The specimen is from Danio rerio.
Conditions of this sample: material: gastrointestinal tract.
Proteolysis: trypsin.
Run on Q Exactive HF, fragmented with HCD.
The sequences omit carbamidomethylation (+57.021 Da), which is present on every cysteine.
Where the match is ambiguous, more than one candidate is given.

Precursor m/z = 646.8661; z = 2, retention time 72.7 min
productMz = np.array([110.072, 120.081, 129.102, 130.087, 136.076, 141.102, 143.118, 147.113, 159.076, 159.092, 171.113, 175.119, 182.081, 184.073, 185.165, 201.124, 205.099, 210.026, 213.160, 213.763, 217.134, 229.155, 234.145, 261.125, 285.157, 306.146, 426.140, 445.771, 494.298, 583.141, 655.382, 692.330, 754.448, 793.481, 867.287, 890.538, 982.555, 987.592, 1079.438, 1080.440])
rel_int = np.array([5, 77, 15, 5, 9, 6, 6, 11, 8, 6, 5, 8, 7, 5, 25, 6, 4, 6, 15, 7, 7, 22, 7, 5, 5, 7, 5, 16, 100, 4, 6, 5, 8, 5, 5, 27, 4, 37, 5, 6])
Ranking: {"TGFPPFLSIVSK": "99%"}
Modified residues: none | Molecular formula: C63H97N13O16 | Bonds covered: 6 of 11 | Species: Danio rerio | Neutral mass: 1291.718 Da | Order not fixed by the main ion series: T1-G2, F6-V10
Explained peaks: 147.11 is y1+; 234.15 is y2+; 793.48 is y7+; 890.54 is y8+; 445.77 is y8++; 987.59 is y9+; 494.30 is y9++; 159.08 is b2+; 306.15 is b3+; 129.10 is y1-H2O+; 130.09 is y1-NH3+; 185.17 is int IV-CO; 201.12 is int LS; 205.10 is int GF; 213.16 is int IV; 655.38 is int PPFLSI; 120.08 is immonium F